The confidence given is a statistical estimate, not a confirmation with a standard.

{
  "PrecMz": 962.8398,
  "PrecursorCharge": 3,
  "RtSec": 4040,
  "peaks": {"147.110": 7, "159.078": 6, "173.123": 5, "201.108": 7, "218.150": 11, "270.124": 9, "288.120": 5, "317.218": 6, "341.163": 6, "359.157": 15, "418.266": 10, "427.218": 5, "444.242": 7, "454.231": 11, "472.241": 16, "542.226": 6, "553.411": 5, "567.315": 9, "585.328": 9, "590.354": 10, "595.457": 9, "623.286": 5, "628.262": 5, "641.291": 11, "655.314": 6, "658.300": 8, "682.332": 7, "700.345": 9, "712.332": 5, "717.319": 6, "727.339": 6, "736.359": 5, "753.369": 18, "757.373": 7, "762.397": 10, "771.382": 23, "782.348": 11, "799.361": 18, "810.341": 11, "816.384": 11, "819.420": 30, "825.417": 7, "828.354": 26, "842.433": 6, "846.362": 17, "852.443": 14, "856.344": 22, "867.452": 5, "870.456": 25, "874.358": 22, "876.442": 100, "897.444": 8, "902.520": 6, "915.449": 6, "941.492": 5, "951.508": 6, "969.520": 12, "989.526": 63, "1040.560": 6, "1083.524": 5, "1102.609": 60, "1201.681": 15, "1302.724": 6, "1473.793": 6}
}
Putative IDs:
  GTEALLDAVVASSQAGNTVIIGGGDTATVAK 0.99
Calculated mass: 2885.4982 Da | Error: -0.2 ppm | Matched intensity: 64% | Backbone bonds with an ion: 23 of 30 | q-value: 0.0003 | Measured neutral mass: 2885.498 Da | Order not fixed by the main ion series: G1-T2, S12-A15, G16-N17, G24-D25, T26-A27
Assignments: 147.110 y1 | 159.078 b2 | 218.150 y2 | 288.120 b3 | 317.218 y3 | 359.157 b4 | 418.266 y4 | 444.242 a5 | 454.231 b5-H2O | 472.241 b5 | 567.315 b6-H2O | 585.328 b6 | 590.354 y6 | 682.332 b7-H2O | 700.345 b7 | 753.369 b8-H2O | 762.397 y8 | 771.382 b8 | 819.420 y9 | 852.443 b9-H2O | 870.456 b9 | 876.442 y10 | 951.508 b10-H2O | 969.520 b10 | 989.526 y11 | 1040.560 b11 | 1102.609 y12 | 1201.681 y13 | 1302.724 y14 | 1473.793 y16

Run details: The sample was digested using trypsin.